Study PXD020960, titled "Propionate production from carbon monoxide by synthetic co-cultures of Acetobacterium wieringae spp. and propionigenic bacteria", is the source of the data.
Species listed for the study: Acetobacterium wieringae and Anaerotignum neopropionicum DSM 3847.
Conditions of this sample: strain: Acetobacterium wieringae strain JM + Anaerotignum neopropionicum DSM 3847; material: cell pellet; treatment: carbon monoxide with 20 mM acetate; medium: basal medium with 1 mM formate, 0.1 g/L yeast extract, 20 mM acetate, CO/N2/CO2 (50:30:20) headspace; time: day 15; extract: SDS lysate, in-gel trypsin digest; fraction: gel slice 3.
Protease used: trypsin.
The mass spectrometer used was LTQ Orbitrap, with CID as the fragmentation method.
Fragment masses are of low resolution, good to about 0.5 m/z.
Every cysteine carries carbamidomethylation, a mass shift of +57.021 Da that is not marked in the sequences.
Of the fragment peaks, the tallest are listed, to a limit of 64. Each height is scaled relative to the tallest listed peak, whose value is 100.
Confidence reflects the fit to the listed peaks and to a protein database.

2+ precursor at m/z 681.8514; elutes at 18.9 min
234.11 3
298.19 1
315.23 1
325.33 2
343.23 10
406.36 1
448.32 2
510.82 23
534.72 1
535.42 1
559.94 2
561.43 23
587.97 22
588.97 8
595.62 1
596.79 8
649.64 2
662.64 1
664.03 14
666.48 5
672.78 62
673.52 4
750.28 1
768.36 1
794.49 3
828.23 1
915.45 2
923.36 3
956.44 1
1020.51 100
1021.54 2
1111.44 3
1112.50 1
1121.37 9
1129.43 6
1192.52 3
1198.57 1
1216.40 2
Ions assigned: y2 at 234.11 | b4 at 343.23 | y9^2+ at 510.82 | y10^2+ at 561.43 | y11-H2O^2+ at 587.97 | y11^2+ at 596.79 | y6 at 666.48 | precursor-H2O^2+ at 672.78 | b8 at 768.36 | y7 at 794.49 | b9 at 915.45 | y8 at 923.36 | y9 at 1020.51 | y9 13C at 1021.54 | b11-H2O at 1111.44 | y10 at 1121.37 | b11 at 1129.43 | y11 at 1192.52
Putative peptide: GIATPEQAM[+15.9949]TISK
Probability correct: 0.99
Modifications: oxidation on M9 | Formula: C57H99N15O21S | Calculated mass: 1361.6861 Da | Intensity explained: 85% | Bonds covered: 9 of 12 | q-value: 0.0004 | Source protein: Tryptophan synthase alpha chain (trpA, A0ABY6HCB2) | Peptide ends: one end was not made by the enzyme | Residues whose order the peaks leave open: G1-I2, T10-I11, S12-K13